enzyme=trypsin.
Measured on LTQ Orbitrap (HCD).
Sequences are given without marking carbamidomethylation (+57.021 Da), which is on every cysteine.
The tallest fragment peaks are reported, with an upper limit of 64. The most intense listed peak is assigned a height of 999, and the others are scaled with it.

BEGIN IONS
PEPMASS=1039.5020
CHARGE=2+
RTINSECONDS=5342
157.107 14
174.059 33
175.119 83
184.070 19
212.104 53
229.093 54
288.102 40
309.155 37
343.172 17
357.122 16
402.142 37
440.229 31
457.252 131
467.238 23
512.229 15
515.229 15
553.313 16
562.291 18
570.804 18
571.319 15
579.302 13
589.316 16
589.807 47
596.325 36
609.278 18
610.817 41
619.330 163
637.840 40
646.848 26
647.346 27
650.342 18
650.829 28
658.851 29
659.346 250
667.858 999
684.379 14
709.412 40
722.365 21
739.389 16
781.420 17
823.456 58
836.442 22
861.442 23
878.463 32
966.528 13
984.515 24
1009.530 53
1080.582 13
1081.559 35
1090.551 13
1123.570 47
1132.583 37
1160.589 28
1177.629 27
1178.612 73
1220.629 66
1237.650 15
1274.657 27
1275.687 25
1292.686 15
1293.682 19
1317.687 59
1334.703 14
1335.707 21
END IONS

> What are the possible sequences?
#1 [Acetyl]-MNNLNDPPNWNIRPNAR | 99%

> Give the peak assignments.
  157.107 y1-H2O
  174.059 b1
  175.119 y1
  212.104 internal-PN
  229.093 internal-NN
  288.102 b2
  309.155 internal-PPN
  343.172 y3-NH3
  402.142 b3
  440.229 y4-NH3
  457.252 y4
  512.229 internal-PNWN
  515.229 b4
  562.291 y9-NH3^2
  570.804 y9^2
  596.325 y5-NH3
  609.278 internal-PPNWN
  610.817 y10-NH3^2
  619.330 y10^2
  659.346 y11-NH3^2
  667.858 y11^2
  709.412 y6-NH3
  722.365 internal-PPNWNI
  823.456 y7-NH3
  1009.530 y8-NH3
  1123.570 y9-NH3
  1220.629 y10-NH3
  1237.650 y10
  1317.687 y11-NH3
  1334.703 y11
  1335.707 y11+i

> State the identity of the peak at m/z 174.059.
The signal at m/z 174.059 is annotated b1: the first residue (M), charge 1+.